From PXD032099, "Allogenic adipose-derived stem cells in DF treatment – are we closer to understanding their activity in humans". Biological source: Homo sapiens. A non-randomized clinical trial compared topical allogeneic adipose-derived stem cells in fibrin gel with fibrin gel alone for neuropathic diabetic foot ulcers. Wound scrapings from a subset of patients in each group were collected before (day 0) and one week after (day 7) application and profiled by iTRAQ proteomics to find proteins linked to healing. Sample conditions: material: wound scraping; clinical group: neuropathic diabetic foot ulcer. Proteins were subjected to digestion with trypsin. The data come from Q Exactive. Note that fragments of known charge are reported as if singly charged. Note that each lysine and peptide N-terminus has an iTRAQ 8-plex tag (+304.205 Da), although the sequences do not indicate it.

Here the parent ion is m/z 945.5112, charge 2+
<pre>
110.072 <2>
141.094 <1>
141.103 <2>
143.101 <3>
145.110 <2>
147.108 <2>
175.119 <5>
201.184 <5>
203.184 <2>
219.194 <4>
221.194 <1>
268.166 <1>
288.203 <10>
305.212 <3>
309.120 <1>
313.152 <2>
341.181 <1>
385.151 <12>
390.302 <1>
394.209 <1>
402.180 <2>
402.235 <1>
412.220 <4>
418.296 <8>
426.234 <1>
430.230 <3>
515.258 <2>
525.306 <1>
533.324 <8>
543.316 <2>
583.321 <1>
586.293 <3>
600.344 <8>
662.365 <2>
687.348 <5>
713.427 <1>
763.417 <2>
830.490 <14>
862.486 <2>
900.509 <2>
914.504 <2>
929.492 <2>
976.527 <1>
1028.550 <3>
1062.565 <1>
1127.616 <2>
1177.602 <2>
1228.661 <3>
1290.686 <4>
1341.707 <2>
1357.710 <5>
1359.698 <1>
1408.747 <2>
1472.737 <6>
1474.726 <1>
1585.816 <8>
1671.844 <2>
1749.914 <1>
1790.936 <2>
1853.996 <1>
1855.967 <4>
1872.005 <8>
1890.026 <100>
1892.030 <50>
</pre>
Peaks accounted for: 175.119: y1 | 288.203: y2 | 305.212: intact tag | 313.152: int PTN | 390.302: a1 | 412.220: int SNIP | 418.296: b1 | 426.234: int NIPT | 533.324: b2 | 583.321: y5-NH3 | 600.344: y5 | 662.365: b3 | 713.427: y6 | 763.417: b4 | 862.486: b5 | 914.504: y8 | 976.527: b6 | 1028.550: y9 | 1127.616: y10 | 1177.602: b8 | 1228.661: y11 | 1290.686: b9 | 1357.710: y12 | 1472.737: y13 | 1585.816: b12-NH3 | 1890.026: precursor
Candidate peptides:
- IDETVNSNIPTNLR: 99%
Share of listed intensity explained: 56%; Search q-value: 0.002; Protein's organism: Homo sapiens; Precursor neutral mass: 1889.008 Da; Cleavage: one end was not made by the enzyme; Order taken from the database: S7-N8, P10-N12